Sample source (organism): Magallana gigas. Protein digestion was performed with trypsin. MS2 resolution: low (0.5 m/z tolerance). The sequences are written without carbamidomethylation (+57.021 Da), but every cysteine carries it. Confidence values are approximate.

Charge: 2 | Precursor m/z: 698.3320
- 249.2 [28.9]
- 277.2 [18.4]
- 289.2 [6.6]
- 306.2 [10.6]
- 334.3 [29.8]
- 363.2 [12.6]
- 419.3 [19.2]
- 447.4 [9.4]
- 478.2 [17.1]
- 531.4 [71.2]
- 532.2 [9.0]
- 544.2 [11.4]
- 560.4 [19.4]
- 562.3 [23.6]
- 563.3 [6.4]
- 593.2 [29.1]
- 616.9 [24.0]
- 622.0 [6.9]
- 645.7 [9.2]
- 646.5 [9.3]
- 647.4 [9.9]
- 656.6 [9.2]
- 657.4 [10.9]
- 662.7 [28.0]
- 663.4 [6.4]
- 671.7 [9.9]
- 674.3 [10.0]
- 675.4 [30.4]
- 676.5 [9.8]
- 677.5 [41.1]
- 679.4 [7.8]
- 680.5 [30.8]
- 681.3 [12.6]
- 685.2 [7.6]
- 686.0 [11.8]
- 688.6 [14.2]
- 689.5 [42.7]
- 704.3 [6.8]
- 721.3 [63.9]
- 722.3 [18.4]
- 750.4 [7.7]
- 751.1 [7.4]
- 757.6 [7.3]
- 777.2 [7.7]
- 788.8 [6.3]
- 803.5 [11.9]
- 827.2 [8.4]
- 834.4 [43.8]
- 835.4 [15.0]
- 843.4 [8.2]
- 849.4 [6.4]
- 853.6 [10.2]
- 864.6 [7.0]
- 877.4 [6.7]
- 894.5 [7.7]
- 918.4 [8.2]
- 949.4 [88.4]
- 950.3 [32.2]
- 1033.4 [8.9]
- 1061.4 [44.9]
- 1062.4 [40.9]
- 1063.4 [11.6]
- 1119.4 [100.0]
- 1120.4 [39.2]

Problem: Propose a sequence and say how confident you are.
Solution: YLGLDIQDDMGR (confidence 99%)

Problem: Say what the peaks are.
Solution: 249.2 = a2; 277.2 = b2; 306.2 = a3; 334.3 = b3; 363.2 = y3; 419.3 = a4; 447.4 = b4; 478.2 = y4; 544.2 = b5-H2O; 560.4 = y10²⁺; 562.3 = b5; 563.3 = b5 13C; 593.2 = y5; 616.9 = y11²⁺; 647.4 = a6; 657.4 = b6-H2O; 675.4 = b6; 676.5 = b6 13C; 689.5 = prec-H2O²⁺; 704.3 = y6-NH3; 721.3 = y6; 722.3 = y6 13C; 803.5 = b7; 834.4 = y7; 835.4 = y7 13C; 918.4 = b8; 949.4 = y8; 950.3 = y8 13C; 1033.4 = b9; 1119.4 = y10; 1120.4 = y10 13C